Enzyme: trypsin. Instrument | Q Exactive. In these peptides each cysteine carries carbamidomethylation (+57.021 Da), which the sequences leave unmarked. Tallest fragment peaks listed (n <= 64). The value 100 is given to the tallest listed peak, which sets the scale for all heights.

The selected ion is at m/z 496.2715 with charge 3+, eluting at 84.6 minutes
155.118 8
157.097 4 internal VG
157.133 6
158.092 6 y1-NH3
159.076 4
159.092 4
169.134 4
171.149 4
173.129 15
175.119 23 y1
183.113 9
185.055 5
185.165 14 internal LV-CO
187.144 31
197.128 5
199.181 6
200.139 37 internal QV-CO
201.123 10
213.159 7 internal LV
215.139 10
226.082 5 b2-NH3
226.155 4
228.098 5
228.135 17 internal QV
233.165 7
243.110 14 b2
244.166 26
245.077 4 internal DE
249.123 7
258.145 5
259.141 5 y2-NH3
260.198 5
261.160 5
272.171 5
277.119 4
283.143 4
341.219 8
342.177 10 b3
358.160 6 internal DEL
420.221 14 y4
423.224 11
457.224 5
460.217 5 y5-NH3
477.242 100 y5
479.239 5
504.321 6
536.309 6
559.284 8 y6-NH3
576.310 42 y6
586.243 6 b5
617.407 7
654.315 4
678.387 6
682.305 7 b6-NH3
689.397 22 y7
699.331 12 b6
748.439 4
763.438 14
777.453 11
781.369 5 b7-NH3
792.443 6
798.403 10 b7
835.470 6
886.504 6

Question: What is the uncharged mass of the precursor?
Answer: 1485.793 Da; that is (m/z − 1.00728) times 3.

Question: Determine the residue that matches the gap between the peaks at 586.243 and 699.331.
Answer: They sit 113.088 apart, and that matches leucine or isoleucine (L/I) (residue mass 113.084).

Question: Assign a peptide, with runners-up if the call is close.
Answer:
1. NQVDELVLVGGSTR - secure

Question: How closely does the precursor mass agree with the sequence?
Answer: The theoretical m/z is 496.2669, which gives an error of +9.4 ppm.

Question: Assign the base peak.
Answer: The signal at m/z 477.242 is annotated y5: the last 5 residues (GGSTR), charge 1+.